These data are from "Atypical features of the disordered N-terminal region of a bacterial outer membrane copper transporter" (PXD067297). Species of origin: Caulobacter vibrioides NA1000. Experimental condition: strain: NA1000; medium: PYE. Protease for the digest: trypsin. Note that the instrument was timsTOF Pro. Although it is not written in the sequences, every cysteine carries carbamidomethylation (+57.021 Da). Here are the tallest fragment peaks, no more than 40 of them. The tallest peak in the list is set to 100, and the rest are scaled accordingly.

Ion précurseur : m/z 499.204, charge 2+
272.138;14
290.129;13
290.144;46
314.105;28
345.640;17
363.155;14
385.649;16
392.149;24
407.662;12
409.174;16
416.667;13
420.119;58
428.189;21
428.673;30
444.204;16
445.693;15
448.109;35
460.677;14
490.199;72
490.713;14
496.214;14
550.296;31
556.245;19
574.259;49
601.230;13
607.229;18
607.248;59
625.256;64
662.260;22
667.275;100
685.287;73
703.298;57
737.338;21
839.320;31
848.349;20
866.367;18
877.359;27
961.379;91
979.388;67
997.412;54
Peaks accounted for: {"y2 +DR": 290.144, "y4 +FL": 550.296, "y5 +E(al)": 703.298, "y6 +Y": 866.367, "b3 +MYE(al)": 448.109, "y2-H2O": 272.138, "y5-H2O": 685.287, "y6-H2O": 848.349, "a3": 420.119, "precursor-H2O++": 490.199}
Putative peptide: MYEFLDR plus an aluminium ion in place of three protons (+23.958 Da), site not determined (confidence 90%)
Organism: Caulobacter vibrioides